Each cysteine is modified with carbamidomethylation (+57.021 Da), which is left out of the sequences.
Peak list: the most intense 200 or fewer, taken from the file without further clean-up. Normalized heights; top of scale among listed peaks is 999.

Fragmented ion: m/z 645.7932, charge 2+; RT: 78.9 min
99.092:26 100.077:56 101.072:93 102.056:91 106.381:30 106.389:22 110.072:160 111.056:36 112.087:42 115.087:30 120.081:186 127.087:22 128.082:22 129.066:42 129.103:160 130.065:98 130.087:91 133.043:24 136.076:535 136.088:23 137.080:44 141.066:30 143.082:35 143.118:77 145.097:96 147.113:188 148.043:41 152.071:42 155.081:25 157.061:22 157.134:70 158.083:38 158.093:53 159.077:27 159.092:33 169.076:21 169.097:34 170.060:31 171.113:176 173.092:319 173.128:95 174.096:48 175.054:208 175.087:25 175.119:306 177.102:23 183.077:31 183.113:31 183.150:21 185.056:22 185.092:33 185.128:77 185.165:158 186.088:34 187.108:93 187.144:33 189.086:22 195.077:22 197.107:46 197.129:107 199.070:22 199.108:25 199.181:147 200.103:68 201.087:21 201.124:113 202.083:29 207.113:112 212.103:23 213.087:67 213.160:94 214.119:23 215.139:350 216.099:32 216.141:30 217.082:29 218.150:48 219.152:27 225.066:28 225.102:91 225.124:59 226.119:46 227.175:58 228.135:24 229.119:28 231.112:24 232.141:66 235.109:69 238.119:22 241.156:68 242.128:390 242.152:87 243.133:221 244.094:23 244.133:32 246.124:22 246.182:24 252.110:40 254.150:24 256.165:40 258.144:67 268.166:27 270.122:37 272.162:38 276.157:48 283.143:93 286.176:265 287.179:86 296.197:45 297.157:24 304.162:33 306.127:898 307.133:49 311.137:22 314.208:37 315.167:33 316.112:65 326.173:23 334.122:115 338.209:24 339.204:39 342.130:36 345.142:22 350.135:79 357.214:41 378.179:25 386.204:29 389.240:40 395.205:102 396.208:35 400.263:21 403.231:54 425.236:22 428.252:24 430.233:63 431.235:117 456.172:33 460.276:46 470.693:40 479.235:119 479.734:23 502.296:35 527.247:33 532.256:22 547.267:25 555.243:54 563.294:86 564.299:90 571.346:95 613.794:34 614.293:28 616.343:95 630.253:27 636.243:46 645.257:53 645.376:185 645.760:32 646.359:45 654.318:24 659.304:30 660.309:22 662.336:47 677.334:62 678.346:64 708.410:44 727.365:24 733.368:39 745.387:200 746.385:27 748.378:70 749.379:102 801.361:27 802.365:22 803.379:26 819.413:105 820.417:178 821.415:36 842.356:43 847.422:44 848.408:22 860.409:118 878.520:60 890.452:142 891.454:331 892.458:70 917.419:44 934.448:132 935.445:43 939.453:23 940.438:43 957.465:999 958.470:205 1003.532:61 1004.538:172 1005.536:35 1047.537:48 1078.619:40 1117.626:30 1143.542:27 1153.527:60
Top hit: M(+15.99)WPDENVVER
Estimated confidence: 99%
Lower-ranked matches: nothing close
Mods: oxidation on M1; Molecular formula: C55H83N15O19S; Theoretical neutral mass: 1289.5710 Da; Matched intensity: 25%; Bond coverage: 9 of 9; From protein: Eukaryotic translation initiation factor 3 subunit L (eif-3.L, Q95QW0); Observed mass: 1289.572 Da; Residues whose order the peaks leave open: none
Peaks accounted for: {"957.465": "y8", "306.127": "a2", "175.119": "y1", "958.470": "y8+i", "745.387": "y6", "479.235": "y8^2", "860.409": "y7", "334.122": "b2", "616.343": "y5", "102.056": "imm E", "316.112": "b2-H2O", "403.231": "y3", "555.243": "int(PDENV)", "158.093": "y1-NH3", "307.133": "a2+i", "940.438": "y8-NH3", "112.087": "imm R-NH3", "270.122": "b2-CH4SO", "342.130": "int(PDE)", "502.296": "y4", "613.794": "precursor-CH4SO^2", "159.092": "imm W", "456.172": "int(PDEN)", "304.162": "y2", "386.204": "y3-NH3", "614.293": "precursor-CH4SO^2+i", "746.385": "y6+i", "1143.542": "y9", "479.734": "y8^2+i", "939.453": "y8-H2O"}
Likely co-fragmented peptide: TAIIAAANPAYGR [z=2] - b2 173.092, y2 232.141, b3 286.176, y3 395.205, y5 563.294, y6 677.334, y7 748.378, y8 819.413, y9 890.452, y10 1003.532

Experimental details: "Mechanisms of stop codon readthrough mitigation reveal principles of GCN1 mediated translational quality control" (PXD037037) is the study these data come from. Organisms in this study: Caenorhabditis elegans and Homo sapiens. Protease: trypsin. Instrument: Q Exactive HF (fragmentation by HCD).